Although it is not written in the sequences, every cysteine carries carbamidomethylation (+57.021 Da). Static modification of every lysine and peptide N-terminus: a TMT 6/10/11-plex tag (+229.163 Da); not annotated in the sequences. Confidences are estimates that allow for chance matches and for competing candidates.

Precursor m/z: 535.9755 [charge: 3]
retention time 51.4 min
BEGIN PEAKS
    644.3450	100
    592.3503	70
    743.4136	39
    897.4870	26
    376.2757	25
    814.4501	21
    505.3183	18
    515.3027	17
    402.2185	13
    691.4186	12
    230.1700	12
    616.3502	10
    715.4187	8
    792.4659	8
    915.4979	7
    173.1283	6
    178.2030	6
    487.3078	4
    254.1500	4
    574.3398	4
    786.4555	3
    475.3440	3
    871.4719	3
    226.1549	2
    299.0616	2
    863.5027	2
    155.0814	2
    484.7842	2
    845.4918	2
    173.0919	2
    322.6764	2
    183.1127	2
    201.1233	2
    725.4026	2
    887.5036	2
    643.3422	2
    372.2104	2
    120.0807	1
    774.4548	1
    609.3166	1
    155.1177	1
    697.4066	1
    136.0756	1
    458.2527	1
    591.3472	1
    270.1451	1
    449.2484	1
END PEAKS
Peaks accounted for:
| m/z | ion |
|---|---|
| 376.2757 | y(1)+ |
| 505.3183 | y(2)+ |
| 592.3503 | y(3)+ |
| 691.4186 | y(4)+ |
| 792.4659 | y(5)+ |
| 863.5027 | y(6)+ |
| 402.2185 | b(2)+ |
| 515.3027 | b(3)+ |
| 644.3450 | b(4)+ |
| 743.4136 | b(5)+ |
| 814.4501 | b(6)+ |
| 915.4979 | b(7)+ |
| 574.3398 | y(3)-H2O+ |
| 774.4548 | y(5)-H2O+ |
| 845.4918 | y(6)-H2O+ |
| 725.4026 | b(5)-H2O+ |
| 897.4870 | b(7)-H2O+ |
| 487.3078 | a(3)+ |
| 616.3502 | a(4)+ |
| 715.4187 | a(5)+ |
| 786.4555 | a(6)+ |
| 887.5036 | a(7)+ |
| 155.0814 | internal AT-H2O |
| 173.0919 | internal AT |
| 173.1283 | internal TV-CO |
| 183.1127 | internal TV-H2O |
| 201.1233 | internal TV |
| 230.1700 | cleaved tag |
Peptide candidates:
  GDLEVATVSEK - 99%
Modified residues: only the fixed ones
Molecular formula: C64[13C]8H122N14[15N]2O24
Explained intensity: 92%
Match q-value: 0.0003
Protein: CAP-Gly domain-containing linker protein 1 (Clip1, Q922J3)
Residues: 452-462
Stretches of unproven order: G1-D2

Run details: Source species: Mus musculus. Recorded for this sample: run type: fraction series; material: liver; genotype: Hlcs floxed; time: 24 h fasted; tmt mix: eGFP-injected control and iCre-injected Hlcs liver knockout; fraction: 17. Proteins were digested with trypsin. Fragmentation by HCD; spectra measured on Orbitrap Fusion Lumos.